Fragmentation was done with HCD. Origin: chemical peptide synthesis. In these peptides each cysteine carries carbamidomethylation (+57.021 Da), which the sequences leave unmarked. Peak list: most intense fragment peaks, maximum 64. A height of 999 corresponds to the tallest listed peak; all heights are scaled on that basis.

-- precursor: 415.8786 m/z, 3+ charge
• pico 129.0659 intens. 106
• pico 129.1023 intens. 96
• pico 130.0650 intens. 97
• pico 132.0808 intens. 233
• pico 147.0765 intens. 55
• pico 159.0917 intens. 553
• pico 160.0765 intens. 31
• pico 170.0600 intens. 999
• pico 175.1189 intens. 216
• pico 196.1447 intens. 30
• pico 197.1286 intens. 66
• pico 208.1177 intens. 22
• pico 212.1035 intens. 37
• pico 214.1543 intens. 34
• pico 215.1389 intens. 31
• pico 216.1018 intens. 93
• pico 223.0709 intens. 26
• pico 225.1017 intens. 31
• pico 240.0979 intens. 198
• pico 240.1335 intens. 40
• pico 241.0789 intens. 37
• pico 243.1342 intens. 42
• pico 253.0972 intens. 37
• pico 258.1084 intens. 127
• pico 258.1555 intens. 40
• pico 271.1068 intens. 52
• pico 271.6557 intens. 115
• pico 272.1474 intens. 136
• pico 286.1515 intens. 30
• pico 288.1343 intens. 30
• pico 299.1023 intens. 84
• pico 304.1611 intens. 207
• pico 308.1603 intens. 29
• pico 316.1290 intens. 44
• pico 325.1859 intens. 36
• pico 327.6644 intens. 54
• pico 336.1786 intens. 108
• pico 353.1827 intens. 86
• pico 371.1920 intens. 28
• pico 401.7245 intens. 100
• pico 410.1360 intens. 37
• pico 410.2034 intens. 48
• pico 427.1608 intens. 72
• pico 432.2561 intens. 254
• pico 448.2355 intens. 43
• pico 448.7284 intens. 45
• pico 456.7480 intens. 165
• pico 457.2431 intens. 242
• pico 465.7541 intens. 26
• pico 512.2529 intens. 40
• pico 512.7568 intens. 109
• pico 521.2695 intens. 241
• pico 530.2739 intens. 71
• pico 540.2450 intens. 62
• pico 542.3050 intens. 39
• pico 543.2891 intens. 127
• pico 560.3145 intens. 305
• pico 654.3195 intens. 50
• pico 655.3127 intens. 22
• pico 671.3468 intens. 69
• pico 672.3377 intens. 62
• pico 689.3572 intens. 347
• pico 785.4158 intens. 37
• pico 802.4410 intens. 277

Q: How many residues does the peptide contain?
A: It contains 9 residues.

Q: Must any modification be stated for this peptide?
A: Negative.

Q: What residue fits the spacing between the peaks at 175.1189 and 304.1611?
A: Spacing 129.0422 -> glutamate (E), residue mass 129.0426.

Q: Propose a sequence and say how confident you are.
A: WEQLEQKER [0.99]

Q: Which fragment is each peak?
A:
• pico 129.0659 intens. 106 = unassigned
• pico 129.1023 intens. 96 = unassigned
• pico 130.0650 intens. 97 = unassigned
• pico 132.0808 intens. 233 = unassigned
• pico 147.0765 intens. 55 = unassigned
• pico 159.0917 intens. 553 = immonium W
• pico 160.0765 intens. 31 = unassigned
• pico 170.0600 intens. 999 = unassigned
• pico 175.1189 intens. 216 = y1
• pico 196.1447 intens. 30 = unassigned
• pico 197.1286 intens. 66 = unassigned
• pico 208.1177 intens. 22 = y3-NH3^2
• pico 212.1035 intens. 37 = unassigned
• pico 214.1543 intens. 34 = unassigned
• pico 215.1389 intens. 31 = internal LE-CO
• pico 216.1018 intens. 93 = unassigned
• pico 223.0709 intens. 26 = unassigned
• pico 225.1017 intens. 31 = unassigned
• pico 240.0979 intens. 198 = internal EQ-H2O
• pico 240.1335 intens. 40 = unassigned
• pico 241.0789 intens. 37 = unassigned
• pico 243.1342 intens. 42 = internal LE
• pico 253.0972 intens. 37 = unassigned
• pico 258.1084 intens. 127 = internal EQ
• pico 258.1555 intens. 40 = unassigned
• pico 271.1068 intens. 52 = unassigned
• pico 271.6557 intens. 115 = y4-H2O^2
• pico 272.1474 intens. 136 = y4-NH3^2
• pico 286.1515 intens. 30 = y2-H2O
• pico 288.1343 intens. 30 = a2
• pico 299.1023 intens. 84 = unassigned
• pico 304.1611 intens. 207 = y2
• pico 308.1603 intens. 29 = unassigned
• pico 316.1290 intens. 44 = b2
• pico 325.1859 intens. 36 = unassigned
• pico 327.6644 intens. 54 = unassigned
• pico 336.1786 intens. 108 = y5-H2O^2
• pico 353.1827 intens. 86 = internal EQL-H2O
• pico 371.1920 intens. 28 = internal EQL
• pico 401.7245 intens. 100 = y6^2
• pico 410.1360 intens. 37 = unassigned
• pico 410.2034 intens. 48 = precursor-NH3^3
• pico 427.1608 intens. 72 = b3-NH3
• pico 432.2561 intens. 254 = y3
• pico 448.2355 intens. 43 = unassigned
• pico 448.7284 intens. 45 = unassigned
• pico 456.7480 intens. 165 = y7-H2O^2
• pico 457.2431 intens. 242 = y7-NH3^2
• pico 465.7541 intens. 26 = y7^2
• pico 512.2529 intens. 40 = unassigned
• pico 512.7568 intens. 109 = unassigned
• pico 521.2695 intens. 241 = y8-H2O^2
• pico 530.2739 intens. 71 = y8^2
• pico 540.2450 intens. 62 = b4-NH3
• pico 542.3050 intens. 39 = y4-H2O
• pico 543.2891 intens. 127 = y4-NH3
• pico 560.3145 intens. 305 = y4
• pico 654.3195 intens. 50 = unassigned
• pico 655.3127 intens. 22 = unassigned
• pico 671.3468 intens. 69 = y5-H2O
• pico 672.3377 intens. 62 = unassigned
• pico 689.3572 intens. 347 = y5
• pico 785.4158 intens. 37 = y6-NH3
• pico 802.4410 intens. 277 = y6

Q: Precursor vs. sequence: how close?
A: The m/z calculates to 415.8789, so the error is -0.8 ppm.